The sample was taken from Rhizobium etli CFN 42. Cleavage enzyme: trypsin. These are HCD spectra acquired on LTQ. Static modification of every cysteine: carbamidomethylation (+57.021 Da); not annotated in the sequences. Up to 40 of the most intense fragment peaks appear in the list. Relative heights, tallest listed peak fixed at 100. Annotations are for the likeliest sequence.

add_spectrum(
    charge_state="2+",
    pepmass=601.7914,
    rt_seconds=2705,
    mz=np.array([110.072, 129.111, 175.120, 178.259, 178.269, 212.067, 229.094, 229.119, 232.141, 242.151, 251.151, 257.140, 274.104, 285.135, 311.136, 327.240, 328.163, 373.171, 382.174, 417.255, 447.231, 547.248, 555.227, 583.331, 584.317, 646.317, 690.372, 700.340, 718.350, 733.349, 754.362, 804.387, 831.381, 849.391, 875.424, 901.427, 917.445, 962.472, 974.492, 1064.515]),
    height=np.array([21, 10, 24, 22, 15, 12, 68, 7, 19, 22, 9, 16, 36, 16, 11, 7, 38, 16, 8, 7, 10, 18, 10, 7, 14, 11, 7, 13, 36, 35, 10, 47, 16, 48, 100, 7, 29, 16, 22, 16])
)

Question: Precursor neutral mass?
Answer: 1201.568 Da. Working: subtract the proton mass 1.00728 from the m/z, then multiply by 2.

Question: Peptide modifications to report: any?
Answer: None to report.

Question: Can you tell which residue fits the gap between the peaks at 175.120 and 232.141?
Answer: Spacing 57.021 -> glycine (G), residue mass 57.021.

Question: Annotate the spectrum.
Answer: y1 175.12, y2 232.14, y5 547.25, y6 646.32, y7 733.35, y8 804.39, y9 875.42, y10 974.49, b2 229.09, b3 328.16, b2-NH3 212.07, b3-NH3 311.14, b4-NH3 382.17, int VAA 242.15

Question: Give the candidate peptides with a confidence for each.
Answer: NNVAASVAEDGR (confident)

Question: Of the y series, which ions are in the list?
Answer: y1, y2, y5, y6, y7, y8, y9 and y10.

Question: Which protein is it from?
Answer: Hypothetical conserved protein (RHE_CH02446, Q2K7G3), residues 194 to 205.

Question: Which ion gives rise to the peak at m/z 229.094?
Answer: m/z 229.094: b2, the first 2 residues (NN), charge 1+.

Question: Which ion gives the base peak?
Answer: The peak at m/z 875.424 belongs to y9, i.e. the last 9 residues (AASVAEDGR), charge 1+.